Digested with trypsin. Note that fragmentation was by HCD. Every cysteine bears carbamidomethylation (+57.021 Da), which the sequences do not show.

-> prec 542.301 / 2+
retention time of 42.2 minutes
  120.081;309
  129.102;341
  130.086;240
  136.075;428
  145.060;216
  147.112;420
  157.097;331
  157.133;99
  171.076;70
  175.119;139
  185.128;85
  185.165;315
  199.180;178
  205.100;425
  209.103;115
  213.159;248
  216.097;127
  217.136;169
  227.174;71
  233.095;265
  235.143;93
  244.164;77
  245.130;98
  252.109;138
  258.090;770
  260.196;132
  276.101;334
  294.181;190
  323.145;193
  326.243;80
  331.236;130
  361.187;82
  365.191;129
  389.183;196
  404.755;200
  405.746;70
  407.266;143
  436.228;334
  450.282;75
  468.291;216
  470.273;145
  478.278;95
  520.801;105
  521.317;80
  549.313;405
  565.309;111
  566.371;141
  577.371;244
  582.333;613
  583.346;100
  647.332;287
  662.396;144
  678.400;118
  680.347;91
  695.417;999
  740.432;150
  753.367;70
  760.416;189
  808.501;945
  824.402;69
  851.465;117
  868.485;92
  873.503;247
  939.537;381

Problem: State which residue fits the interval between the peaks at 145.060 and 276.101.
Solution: The match is methionine (M): gap 131.041, residue mass 131.040.

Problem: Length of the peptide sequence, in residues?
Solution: The peptide has 9 residues.

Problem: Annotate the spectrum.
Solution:
y1 +K	147.112
y2 +L	260.196
y3 +A	331.236
y4 +H	468.291
y5 +N	582.333
y6 +I	695.417
y7 +L	808.501
y7++	404.755
y8 +M	939.537
y8++	470.273
b1 +(+43.01)-T	145.060
b2 +M	276.101
b3 +L	389.183
b6 +INH	753.367
b7 +A	824.402
y1-H2O	129.102
y1-NH3	130.086
y4-H2O	450.282
y5-NH3	565.309
b2-H2O	258.090
a3	361.187
internal AL-CO	157.133
internal AL	185.128
internal LI-CO	199.180
internal HA	209.103
internal ML-CO	217.136
internal LI	227.174
internal ML	245.130
internal NH	252.109
internal NHA	323.145
internal INH	365.191
internal INHA	436.228
internal LINH	478.278

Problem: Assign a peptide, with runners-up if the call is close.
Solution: (+43.01)-TMLINHALK (near certain)

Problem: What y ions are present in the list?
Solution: y1, y2, y3, y4, y5, y6, y7 and y8.

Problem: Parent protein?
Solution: Origin recognition complex subunit 4 (ORC4, O43929), residues 74 to 82.

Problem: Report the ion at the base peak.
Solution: m/z 695.417 is identified as y6, representing the last 6 residues (INHALK), charge 1+.

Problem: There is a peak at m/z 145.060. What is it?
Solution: m/z 145.060 corresponds to b1, i.e. the first residue (T), charge 1+.